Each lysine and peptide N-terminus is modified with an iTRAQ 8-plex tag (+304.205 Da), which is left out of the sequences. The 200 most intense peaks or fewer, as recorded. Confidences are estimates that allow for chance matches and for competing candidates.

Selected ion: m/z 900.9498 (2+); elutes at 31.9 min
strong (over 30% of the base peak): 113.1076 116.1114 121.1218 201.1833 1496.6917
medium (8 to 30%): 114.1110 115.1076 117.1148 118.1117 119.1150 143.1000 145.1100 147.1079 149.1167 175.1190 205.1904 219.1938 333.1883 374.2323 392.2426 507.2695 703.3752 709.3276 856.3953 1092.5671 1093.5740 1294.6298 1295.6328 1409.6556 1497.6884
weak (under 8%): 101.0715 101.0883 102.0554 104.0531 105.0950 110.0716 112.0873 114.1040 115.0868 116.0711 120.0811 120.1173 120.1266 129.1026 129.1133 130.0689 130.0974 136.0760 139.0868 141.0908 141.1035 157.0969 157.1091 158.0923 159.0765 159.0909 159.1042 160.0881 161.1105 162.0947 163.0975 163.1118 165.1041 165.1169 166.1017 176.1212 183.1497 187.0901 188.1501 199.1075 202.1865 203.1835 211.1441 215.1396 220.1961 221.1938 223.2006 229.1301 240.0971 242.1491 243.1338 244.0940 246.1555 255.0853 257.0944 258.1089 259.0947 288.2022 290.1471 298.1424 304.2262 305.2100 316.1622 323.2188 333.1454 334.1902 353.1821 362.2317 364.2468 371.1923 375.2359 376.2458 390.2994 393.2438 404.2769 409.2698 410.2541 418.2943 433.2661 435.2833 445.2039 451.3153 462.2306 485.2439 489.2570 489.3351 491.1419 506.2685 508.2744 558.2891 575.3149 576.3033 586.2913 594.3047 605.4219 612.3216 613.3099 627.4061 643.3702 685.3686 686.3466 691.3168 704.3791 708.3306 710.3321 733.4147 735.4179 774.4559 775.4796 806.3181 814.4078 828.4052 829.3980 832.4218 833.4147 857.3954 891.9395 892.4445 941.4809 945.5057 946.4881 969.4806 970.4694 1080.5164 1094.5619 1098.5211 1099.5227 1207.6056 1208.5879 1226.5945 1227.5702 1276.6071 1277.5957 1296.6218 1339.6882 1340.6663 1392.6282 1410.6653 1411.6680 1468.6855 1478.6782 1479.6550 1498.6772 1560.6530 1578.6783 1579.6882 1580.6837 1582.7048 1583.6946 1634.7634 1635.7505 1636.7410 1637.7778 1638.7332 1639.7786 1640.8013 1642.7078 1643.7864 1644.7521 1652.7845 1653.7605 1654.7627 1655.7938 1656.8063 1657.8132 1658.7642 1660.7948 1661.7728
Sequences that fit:
1. SDSDFLEQLESAR	confident
Elemental formula: C69[13C]7H121N20[15N]O29 | Monoisotopic mass: 1799.8844 Da | Precursor neutral mass: 1799.885 Da | Order taken from the database: none
Peak annotations:
y1 175.12
y2 246.16
y3 333.19
y4 462.23
y5 575.31
y6 703.38
y7 832.42
y8 945.51
y9 1092.57
y10 1207.61
y11 1294.63
y12 1409.66
b1 392.24
b2 507.27
b3 594.30
b4 709.33
b5 856.40
b6 969.48
b7 1098.52
b8 1226.59
b9 1339.69
b10 1468.69
y1-H2O 157.11
y1-NH3 158.09
y2-NH3 229.13
y3-NH3 316.16
y4-NH3 445.20
y5-NH3 558.29
y6-H2O 685.37
y6-NH3 686.35
y7-H2O 814.41
y11-H2O 1276.61
y11-NH3 1277.60
y12-NH3 1392.63
b2-H2O 489.26
b3-H2O 576.30
b4-H2O 691.32
b7-H2O 1080.52
b8-H2O 1208.59
a1 364.25
a5 828.41
parent-H2O^2 891.94
int(SA) 159.08
int(LE-CO) 215.14
int(EQ-H2O) 240.10
int(QL) 242.15
int(LE) 243.13
int(EQ) 258.11
int(LEQ-H2O) 353.18
int(LEQ) 371.19
immonium Q 101.07
immonium E 102.06
immonium R-NH3 112.09
immonium R 129.11
tag ion 305.21
reporter 113.11
reporter 114.10
reporter 114.11
reporter 115.11
reporter 116.11
reporter 117.11
reporter 118.11
reporter 119.12
reporter 120.12
reporter 121.12
y1 13C 176.12
y3 13C 334.19
b1 13C 393.24
b2 13C 508.27
y6 13C 704.38
b4 13C 710.33
b5 13C 857.40
parent-H2O^2 13C 892.44
y9 13C 1093.57
b7 13C 1099.52
y11 13C 1295.63
y12 13C 1410.67
y12 13C2 1411.67

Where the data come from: Origin (species): Acanthochromis polyacanthus. Recorded for this sample: material: whole brain; time: juvenile, 5 weeks old; extract: protein, tryptic peptides, SCX fractionated; mixed channels: control and elevated CO2 (short-term, long-term, inter-generational) for sensitive and tolerant parental phenotypes. The digesting enzyme was trypsin. The instrument used was Q Exactive HF.